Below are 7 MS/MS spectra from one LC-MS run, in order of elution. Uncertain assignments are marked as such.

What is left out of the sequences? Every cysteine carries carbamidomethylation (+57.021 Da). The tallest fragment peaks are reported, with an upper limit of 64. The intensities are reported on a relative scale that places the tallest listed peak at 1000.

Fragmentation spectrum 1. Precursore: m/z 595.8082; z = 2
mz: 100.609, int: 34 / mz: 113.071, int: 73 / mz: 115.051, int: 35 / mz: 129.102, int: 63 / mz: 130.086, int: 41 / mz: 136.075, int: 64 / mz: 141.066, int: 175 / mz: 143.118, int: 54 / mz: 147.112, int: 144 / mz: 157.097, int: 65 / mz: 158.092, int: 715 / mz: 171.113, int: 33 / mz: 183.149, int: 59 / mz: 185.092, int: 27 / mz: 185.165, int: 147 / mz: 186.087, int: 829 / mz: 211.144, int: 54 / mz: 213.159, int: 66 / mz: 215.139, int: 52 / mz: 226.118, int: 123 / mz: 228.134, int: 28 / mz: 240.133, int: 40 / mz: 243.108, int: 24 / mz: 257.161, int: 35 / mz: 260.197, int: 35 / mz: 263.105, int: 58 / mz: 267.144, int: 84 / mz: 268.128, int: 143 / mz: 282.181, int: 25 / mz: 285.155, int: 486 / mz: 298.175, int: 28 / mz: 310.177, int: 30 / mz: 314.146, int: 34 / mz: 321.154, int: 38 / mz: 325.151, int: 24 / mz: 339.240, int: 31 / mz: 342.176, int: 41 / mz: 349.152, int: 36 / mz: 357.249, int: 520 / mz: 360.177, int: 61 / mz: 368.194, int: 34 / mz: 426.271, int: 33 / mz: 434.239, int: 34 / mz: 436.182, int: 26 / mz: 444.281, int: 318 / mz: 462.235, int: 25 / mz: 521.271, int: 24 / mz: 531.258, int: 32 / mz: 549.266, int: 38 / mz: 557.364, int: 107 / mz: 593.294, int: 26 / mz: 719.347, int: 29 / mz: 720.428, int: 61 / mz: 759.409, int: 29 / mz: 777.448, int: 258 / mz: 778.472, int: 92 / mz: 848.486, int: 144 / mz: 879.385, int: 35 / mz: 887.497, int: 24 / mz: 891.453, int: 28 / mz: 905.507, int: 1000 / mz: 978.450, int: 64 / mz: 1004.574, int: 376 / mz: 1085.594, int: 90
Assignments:
y1 +K 147.11
y2 +Y 310.18
y6 879.39
y7 +V 978.45
b2 +LV 213.16
b4 +VN 426.27
y1-H2O 129.10
y1-NH3 130.09
a2 185.17
imm. Y 136.08
Best candidate: LVVNYYEYK
Assignment confidence: fairly confident
Monoisotopic mass: 1189.6019 Da; Explained intensity: 9%; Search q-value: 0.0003

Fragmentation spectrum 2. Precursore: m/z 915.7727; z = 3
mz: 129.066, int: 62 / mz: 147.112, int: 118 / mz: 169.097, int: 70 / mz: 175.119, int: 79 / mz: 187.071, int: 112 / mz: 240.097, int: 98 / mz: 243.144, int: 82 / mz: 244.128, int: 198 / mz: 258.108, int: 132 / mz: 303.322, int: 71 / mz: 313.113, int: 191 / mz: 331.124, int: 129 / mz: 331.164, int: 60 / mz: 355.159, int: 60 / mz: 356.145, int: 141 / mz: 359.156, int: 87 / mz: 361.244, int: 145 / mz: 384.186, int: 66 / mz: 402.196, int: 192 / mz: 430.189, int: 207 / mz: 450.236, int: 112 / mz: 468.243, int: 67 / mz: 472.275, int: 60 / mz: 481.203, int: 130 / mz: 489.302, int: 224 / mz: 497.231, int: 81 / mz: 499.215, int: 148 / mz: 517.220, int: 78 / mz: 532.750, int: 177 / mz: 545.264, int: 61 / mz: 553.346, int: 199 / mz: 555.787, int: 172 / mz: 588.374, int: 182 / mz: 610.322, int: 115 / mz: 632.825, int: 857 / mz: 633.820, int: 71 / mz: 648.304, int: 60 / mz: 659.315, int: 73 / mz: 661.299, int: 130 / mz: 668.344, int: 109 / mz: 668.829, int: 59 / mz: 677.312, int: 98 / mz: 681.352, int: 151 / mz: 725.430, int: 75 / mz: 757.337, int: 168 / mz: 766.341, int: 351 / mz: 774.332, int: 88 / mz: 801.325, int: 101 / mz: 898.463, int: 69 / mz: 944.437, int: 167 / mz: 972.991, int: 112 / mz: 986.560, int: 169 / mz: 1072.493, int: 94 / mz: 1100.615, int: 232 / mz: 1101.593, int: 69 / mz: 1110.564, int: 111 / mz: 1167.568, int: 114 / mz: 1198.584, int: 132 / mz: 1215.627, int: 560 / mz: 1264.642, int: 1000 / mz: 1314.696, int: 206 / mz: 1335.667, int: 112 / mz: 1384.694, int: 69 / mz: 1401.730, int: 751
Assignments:
y1 +R 175.12
y5 553.35
y7 +AT 725.43
y11 1110.56
y11++ 555.79
y13 +PG 1264.64
y13++ 632.83
y14 +A 1335.67
y14++ 668.34
y21++ 972.99
b2 +EQ 258.11
b3 +P 355.16
b7 801.33
b2-H2O 240.10
internal ATA 244.13
internal PEE 356.15
internal PPTAT 468.24
Best candidate: EQPEESTPPTATAAAPGPGCAATPAPLR
Assignment confidence: fairly confident
Monoisotopic mass: 2744.3076 Da; Explained intensity: 35%; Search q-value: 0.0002

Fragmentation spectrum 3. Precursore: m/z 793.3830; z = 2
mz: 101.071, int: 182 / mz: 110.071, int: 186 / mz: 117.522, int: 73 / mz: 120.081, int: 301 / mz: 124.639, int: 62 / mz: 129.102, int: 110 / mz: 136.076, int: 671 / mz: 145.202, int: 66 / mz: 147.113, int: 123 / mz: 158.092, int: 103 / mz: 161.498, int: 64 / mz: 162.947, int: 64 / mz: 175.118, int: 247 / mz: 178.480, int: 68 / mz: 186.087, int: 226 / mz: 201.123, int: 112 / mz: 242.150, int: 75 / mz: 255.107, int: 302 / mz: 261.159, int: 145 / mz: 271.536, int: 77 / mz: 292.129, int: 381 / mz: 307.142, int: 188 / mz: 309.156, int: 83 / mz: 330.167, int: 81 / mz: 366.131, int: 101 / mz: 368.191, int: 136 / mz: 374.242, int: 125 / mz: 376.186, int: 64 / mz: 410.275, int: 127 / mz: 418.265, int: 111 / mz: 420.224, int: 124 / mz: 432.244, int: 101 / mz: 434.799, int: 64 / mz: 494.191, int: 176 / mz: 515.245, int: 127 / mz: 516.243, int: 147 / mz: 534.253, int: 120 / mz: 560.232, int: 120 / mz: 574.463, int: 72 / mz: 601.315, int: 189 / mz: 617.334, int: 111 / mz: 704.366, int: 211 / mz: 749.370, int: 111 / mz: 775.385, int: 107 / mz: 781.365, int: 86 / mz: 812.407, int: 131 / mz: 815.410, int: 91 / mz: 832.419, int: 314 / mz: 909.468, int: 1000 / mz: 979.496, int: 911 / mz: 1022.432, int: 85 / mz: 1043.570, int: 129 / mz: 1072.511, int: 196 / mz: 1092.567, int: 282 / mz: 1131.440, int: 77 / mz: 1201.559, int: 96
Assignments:
y1 +R 175.12
y5 617.33
y6 +S 704.37
y7 +Q 832.42
y8 +F 979.50
y9 +I 1092.57
b3 +SDY 366.13
b4 +Q 494.19
y1-NH3 158.09
y7-NH3 815.41
imm. Q 101.07
imm. F 120.08
imm. Y 136.08
Best candidate: SDYQIFQSTNNIR
Assignment confidence: confident
Monoisotopic mass: 1584.7532 Da; Explained intensity: 38%; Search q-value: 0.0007
Another precursor seems to contribute: NASIEYPPNPDELK, 2+, precursor 793.89. Ions: y1 147.11, b2 186.09, b5 515.25, y5 601.32, y7 812.41, y8 909.47

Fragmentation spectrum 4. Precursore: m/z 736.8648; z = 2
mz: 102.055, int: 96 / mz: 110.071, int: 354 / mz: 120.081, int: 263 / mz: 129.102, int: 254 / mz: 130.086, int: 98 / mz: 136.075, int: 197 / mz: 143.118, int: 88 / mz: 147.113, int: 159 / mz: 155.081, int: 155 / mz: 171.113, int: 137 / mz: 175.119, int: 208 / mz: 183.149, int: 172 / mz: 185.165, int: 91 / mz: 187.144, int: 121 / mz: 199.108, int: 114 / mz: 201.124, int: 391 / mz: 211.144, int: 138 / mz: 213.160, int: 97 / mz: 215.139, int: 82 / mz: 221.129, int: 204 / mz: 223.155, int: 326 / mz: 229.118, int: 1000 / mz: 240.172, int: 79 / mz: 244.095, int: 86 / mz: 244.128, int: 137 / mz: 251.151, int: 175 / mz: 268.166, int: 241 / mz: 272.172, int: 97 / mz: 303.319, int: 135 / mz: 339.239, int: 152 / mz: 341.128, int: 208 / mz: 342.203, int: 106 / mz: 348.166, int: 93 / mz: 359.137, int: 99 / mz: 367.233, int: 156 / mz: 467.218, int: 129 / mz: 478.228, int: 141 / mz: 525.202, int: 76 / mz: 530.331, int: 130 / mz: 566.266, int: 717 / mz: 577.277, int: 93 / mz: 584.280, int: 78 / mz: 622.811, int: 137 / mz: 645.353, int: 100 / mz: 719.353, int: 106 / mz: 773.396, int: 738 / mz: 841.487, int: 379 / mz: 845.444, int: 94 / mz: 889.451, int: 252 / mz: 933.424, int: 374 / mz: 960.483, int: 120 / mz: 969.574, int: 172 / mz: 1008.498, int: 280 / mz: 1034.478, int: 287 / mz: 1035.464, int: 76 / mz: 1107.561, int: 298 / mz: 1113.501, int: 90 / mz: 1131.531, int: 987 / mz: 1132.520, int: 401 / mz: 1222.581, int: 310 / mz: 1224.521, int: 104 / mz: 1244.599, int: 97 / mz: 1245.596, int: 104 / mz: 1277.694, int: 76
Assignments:
y1 +R 175.12
y4 +CLE 577.28
y6 +PV 773.40
y7 +C 933.42
y7++ 467.22
y8 +T 1034.48
y9 +P 1131.53
y9++ 566.27
y10 +L 1244.60
y10++ 622.81
b2 +VE 229.12
b3 +L 342.20
a2 201.12
internal PTC-H2O 341.13
internal PTC 359.14
imm. E 102.06
y10 M+1 1245.60
Best candidate: VELPTCPVCLER
Assignment confidence: confident
Monoisotopic mass: 1471.7163 Da; Explained intensity: 43%; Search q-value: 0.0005

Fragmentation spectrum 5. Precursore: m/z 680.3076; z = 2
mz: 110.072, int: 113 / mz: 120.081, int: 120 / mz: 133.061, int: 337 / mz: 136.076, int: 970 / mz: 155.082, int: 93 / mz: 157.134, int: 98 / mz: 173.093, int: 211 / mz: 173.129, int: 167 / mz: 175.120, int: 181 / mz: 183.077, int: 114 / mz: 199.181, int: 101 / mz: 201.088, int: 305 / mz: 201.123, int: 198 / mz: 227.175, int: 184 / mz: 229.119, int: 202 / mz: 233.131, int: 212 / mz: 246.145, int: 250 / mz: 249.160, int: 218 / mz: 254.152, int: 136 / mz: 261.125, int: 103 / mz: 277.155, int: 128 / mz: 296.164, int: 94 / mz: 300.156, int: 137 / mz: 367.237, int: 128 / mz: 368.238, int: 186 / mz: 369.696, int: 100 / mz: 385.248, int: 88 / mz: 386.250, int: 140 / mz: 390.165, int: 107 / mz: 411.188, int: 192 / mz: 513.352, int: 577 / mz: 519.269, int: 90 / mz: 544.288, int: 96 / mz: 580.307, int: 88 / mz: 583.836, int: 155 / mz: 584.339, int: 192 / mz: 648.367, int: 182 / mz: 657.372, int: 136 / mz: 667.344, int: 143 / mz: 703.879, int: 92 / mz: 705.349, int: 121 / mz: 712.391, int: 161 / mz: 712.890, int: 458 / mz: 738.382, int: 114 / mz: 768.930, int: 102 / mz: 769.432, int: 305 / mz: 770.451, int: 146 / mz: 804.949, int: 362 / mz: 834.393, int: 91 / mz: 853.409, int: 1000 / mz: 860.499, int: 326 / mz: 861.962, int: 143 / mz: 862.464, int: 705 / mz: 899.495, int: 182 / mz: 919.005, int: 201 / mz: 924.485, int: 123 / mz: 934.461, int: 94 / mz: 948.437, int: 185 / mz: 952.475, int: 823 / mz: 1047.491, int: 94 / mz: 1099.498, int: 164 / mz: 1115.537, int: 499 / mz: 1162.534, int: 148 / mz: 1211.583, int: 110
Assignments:
y1 +R 175.12
y8 1099.50
b2 +M[Oxidation]L 261.13
a2 233.13
imm. Y 136.08
Best candidate: M[Oxidation]LDYCLMIER
Assignment confidence: tentative
Another precursor seems to contribute: TPDVNEWWTGR, 2+, precursor 680.82. Ions: y4 519.27, y5 705.35, y6 834.39, y7 948.44, y9 1162.53

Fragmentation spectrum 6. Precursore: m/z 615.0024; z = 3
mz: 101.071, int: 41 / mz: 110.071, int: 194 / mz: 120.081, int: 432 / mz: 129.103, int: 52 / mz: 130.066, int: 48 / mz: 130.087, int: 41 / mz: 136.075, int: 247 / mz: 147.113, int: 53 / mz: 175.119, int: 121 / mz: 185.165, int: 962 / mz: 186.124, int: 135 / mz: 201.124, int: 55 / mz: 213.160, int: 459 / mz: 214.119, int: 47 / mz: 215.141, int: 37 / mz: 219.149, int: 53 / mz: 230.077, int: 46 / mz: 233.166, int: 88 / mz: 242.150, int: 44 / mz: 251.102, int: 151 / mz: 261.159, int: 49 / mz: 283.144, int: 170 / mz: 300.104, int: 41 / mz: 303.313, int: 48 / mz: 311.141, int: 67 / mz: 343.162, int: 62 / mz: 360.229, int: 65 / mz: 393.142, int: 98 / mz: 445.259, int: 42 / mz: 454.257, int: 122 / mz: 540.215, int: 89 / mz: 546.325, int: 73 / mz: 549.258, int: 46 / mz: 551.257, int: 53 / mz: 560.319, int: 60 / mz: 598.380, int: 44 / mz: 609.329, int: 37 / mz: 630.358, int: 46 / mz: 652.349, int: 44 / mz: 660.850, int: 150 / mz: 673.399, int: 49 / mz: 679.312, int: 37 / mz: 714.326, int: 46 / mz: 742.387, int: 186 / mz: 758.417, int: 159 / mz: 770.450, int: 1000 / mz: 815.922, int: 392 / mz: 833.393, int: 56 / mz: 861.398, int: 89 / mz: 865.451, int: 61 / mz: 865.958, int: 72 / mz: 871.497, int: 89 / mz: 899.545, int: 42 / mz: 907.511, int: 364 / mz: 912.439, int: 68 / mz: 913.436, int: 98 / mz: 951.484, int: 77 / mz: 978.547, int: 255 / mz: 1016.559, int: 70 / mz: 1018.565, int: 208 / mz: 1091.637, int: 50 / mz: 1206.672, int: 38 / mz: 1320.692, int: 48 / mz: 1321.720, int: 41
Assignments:
y1 +R 175.12
y5 560.32
y6 +L 673.40
y7 +P 770.45
y8 +H 907.51
y8++ 454.26
y9 +A 978.55
y10 +L 1091.64
y10++ 546.33
y11 +D 1206.67
y12 +N 1320.69
y12++ 660.85
y13++ +Y 742.39
y14++ +F 815.92
b2 +IV 213.16
b3 +F 360.23
b7 865.45
y8-H2O++ 445.26
y12-NH3++ 652.35
a2 185.17
parent-NH3+++ 609.33
internal LS 201.12
internal ND 230.08
internal FY-CO 283.14
internal FY 311.14
internal NDL 343.16
internal YND 393.14
imm. H 110.07
imm. F 120.08
imm. Y 136.08
Best candidate: IVFYNDLAHPLSANLR
Assignment confidence: confident
Monoisotopic mass: 1841.9788 Da; Explained intensity: 72%; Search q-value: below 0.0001

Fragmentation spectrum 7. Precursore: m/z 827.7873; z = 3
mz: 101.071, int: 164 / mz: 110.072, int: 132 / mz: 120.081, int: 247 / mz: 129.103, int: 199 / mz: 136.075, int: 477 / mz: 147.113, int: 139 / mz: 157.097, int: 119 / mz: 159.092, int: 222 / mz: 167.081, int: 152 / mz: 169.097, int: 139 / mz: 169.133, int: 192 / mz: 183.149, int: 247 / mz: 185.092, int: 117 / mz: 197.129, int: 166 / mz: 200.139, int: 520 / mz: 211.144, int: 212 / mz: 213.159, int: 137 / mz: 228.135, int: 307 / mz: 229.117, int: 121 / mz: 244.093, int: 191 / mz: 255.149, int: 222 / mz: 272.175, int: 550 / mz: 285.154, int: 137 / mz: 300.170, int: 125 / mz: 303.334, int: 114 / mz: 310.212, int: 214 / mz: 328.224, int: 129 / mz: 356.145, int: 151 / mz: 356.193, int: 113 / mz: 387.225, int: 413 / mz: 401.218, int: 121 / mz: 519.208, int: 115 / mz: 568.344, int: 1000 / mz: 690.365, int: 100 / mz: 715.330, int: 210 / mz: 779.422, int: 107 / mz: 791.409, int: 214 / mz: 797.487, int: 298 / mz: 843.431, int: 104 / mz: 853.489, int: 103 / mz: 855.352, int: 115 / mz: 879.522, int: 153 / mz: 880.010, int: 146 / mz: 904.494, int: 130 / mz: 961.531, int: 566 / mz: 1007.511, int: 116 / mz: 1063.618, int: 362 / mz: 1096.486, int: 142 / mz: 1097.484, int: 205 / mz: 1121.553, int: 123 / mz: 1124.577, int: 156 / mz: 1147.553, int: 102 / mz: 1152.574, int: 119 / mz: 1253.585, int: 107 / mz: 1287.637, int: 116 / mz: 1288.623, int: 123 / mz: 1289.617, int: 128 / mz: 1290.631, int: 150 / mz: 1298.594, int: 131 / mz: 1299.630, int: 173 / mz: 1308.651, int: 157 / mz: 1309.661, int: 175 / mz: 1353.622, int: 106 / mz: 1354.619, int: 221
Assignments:
y1 +K 147.11
y5 568.34
y8 +VAD 853.49
y10 +PI 1063.62
b8 1007.51
b9 +N 1121.55
y1-H2O 129.10
b11-H2O 1287.64
b11-NH3 1288.62
internal PIV 310.21
imm. Q 101.07
imm. Y 136.08
b11-NH3 M+1 1289.62
b11-NH3 M+2 1290.63
Best candidate: KNPYYDLLNPSIPIVADPPVQK
Assignment confidence: fairly confident
Monoisotopic mass: 2480.3315 Da; Explained intensity: 27%; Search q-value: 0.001

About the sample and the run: Proteins were digested with trypsin. These are HCD spectra.